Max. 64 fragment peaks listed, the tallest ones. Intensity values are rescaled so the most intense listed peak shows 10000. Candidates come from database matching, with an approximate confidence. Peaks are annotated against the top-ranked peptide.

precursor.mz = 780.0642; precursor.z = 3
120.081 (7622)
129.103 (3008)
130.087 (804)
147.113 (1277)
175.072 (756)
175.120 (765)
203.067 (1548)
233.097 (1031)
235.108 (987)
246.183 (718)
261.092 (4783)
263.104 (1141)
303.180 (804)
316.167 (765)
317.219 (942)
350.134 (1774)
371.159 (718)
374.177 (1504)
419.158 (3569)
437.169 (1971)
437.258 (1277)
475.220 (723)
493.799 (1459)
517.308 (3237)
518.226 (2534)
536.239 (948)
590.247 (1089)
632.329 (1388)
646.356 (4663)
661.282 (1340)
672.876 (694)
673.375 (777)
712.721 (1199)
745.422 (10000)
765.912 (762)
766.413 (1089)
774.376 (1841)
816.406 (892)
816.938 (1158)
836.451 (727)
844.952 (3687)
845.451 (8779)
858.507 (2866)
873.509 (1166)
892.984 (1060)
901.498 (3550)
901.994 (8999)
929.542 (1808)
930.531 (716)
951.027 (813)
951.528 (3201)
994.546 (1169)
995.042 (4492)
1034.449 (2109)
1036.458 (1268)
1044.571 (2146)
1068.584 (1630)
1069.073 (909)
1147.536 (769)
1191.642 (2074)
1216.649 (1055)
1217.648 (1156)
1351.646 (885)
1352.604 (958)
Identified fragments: y(6) 745.422, immonium F 120.081, b(2) 261.092, y(5) 646.356, y(4) 517.308, y(7) 858.507, y(9) 1044.571, b(9) 1034.449, y(10) 1191.642, precursor-NH3³⁺ 774.376, y(8) 929.542, b(3) 374.177, internal-PFTEDA 661.282, internal-PFTED 590.247, a(2) 233.097, y(2) 303.180, b(10) 1147.536, y(1) 175.120, internal-PFTE 475.220
Peptide call: MEIPFTEDAIFDAIVETLQR (confident)
Modified residues: none; Formula: C105H164N24O34S; Precursor error: +6.2 ppm; Bond coverage: 12 of 19; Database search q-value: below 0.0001; Protein's organism: Nitratidesulfovibrio vulgaris
Likely also present: SDFSVIGTWKDDIKIDAEAVK [z=3] - y(1) 147.113, b(2) 203.067, y(2) 246.183, y(3) 317.219, b(3) 350.134, b(4) 437.169, b(5) 536.239, y(6) 632.329, y(8) 873.509, y(11) 1216.649

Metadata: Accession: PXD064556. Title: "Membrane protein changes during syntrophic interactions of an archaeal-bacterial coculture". The study covers Nitratidesulfovibrio vulgaris str. Hildenborough and Methanococcus maripaludis S2. The sample: material: whole cells; medium: CCMA medium, anaerobic, 37 °C; time: stationary phase. Proteins were cut into peptides with trypsin. For these measurements the instrument was Orbitrap Exploris 480 and fragmentation was done by HCD.